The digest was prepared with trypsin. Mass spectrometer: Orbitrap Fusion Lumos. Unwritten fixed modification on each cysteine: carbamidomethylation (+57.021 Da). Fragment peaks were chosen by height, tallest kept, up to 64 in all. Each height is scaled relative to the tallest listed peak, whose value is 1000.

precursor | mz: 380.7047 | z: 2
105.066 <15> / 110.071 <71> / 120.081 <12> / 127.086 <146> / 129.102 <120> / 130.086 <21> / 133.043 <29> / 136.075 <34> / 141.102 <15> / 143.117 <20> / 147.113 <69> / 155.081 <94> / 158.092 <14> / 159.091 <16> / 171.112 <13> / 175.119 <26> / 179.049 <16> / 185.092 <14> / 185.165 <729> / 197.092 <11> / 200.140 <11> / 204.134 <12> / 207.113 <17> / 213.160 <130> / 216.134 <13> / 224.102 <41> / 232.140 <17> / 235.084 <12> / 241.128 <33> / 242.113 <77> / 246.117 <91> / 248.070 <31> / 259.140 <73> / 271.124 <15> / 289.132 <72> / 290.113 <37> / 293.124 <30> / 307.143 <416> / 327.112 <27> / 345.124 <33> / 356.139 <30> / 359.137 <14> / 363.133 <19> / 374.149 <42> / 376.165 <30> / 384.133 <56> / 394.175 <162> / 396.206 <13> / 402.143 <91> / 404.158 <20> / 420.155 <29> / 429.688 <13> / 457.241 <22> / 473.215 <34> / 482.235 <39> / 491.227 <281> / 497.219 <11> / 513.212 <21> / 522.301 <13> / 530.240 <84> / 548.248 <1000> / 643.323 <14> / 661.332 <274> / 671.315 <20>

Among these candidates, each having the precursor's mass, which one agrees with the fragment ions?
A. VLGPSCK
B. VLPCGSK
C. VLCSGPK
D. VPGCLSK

Best fit: A
Matches among the b and y ions: 8 for A, 4 for B, 4 for C and 2 for D.

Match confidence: 99%
Fragment ions:
147.113 → y1 +K
307.143 → y2 +C
394.175 → y3 +S
491.227 → y4 +P
246.117 → y4^2+
548.248 → y5 +G
661.332 → y6 +L
213.160 → b2 +VL
129.102 → y1-H2O
130.086 → y1-NH3
289.132 → y2-H2O
290.113 → y2-NH3
376.165 → y3-H2O
473.215 → y4-H2O
530.240 → y5-H2O
643.323 → y6-H2O
185.165 → a2
127.086 → GP-CO internal
143.117 → LG-CO internal
155.081 → GP internal
171.112 → LG internal
185.092 → PS internal
224.102 → GPS-H2O internal
242.113 → GPS internal
248.070 → SC internal
327.112 → PSC-H2O internal
345.124 → PSC internal
402.143 → GPSC internal
133.043 → imm C(cam)